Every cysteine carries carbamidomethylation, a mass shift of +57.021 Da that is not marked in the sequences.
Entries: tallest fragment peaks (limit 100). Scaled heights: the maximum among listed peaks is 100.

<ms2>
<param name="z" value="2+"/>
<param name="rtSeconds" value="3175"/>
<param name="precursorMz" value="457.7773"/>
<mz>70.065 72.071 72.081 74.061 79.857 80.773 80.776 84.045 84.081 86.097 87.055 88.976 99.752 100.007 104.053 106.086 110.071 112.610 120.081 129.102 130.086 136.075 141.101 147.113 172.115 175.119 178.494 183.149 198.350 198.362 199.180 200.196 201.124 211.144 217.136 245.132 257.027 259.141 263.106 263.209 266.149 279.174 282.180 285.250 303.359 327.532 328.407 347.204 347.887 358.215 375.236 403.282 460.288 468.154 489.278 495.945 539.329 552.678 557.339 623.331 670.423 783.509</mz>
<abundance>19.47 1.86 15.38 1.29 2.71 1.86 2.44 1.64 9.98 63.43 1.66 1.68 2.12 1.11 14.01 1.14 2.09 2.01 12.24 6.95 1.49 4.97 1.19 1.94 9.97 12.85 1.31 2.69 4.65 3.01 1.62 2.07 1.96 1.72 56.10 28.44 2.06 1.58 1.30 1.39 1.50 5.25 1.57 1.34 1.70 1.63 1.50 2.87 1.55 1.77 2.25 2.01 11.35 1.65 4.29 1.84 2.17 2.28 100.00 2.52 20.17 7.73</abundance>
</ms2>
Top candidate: MLLPLATR (prob. 99%)
Modified residues: none | Molecular formula: C41H75N11O10S | Theoretical neutral mass: 913.5419 Da | Mass error: -2.0 ppm | Bond coverage: 6 of 7 | Observed mass: 913.540 Da | Order not shown by the fragments: A6-T7
Annotated peaks: P immonium = 70.065, T immonium = 74.061, L/I immonium = 86.097, M immonium = 104.053, y(1) = 175.119, internal-LP-28 = 183.149, internal-LP = 211.144, a(2) = 217.136, b(2) = 245.132, y(2)-17 = 259.141, y(5)^2 = 279.174, internal-PLA = 282.180, y(3) = 347.204, b(3) = 358.215, y(4) = 460.288, y(5)-18 = 539.329, y(5) = 557.339, y(6) = 670.423, y(7) = 783.509

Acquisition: The biological source of the sample is Schistosoma mansoni. Recorded for this sample: material: esophageal fragment of adult worm; time: adult, 45 days after mouse infection. Protein cleavage by trypsin. Instrument of acquisition: Q Exactive HF.